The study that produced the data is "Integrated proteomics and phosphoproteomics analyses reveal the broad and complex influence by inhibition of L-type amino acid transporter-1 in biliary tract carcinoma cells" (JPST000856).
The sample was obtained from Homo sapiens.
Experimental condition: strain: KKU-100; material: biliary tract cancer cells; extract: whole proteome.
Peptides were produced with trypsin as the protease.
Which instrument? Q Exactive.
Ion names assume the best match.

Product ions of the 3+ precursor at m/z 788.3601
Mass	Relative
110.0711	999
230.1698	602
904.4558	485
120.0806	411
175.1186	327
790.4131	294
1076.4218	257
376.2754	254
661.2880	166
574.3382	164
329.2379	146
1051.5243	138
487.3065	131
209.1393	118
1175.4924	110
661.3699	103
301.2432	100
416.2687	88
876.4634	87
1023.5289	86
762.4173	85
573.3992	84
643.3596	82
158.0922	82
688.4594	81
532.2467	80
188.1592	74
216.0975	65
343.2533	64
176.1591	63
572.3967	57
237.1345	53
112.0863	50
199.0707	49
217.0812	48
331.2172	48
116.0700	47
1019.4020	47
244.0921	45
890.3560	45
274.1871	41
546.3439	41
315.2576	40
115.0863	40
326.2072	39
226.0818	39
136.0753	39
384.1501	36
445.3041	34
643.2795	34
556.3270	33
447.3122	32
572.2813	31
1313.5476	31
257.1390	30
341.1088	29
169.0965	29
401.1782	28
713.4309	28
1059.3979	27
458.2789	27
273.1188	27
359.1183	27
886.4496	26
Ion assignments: 175.12 (y1), 532.25 (y4), 661.29 (y5), 890.36 (y7), 1019.40 (y8), 1076.42 (y9), 1175.49 (y10), 329.24 (b1), 416.27 (b2), 487.31 (b3), 574.34 (b4), 661.37 (b5), 790.41 (b6), 904.46 (b7), 1051.52 (b8), 158.09 (y1-NH3), 273.12 (y2-NH3), 401.18 (y3-NH3), 643.28 (y5-H2O), 1059.40 (y9-NH3), 556.33 (b4-H2O), 643.36 (b5-H2O), 886.45 (b7-H2O), 301.24 (a1), 546.34 (a4), 762.42 (a6), 876.46 (a7), 1023.53 (a8), 199.07 (int SE-H2O), 209.14 (int HV-CO), 216.10 (int EN-CO), 217.08 (int SE), 226.08 (int EN-H2O), 237.13 (int HV), 244.09 (int EN), 341.11 (int END-H2O), 359.12 (int END), 110.07 (imm H), 112.09 (imm R-NH3), 120.08 (imm F), 230.17 (tag ion)
Putative peptide: (+229.16)-VSASSENFHVGENDENQDR - 0.99
Theoretical neutral mass: 2362.0624 Da
Error: -1.7 ppm
Backbone bonds with an ion: 15 of 18
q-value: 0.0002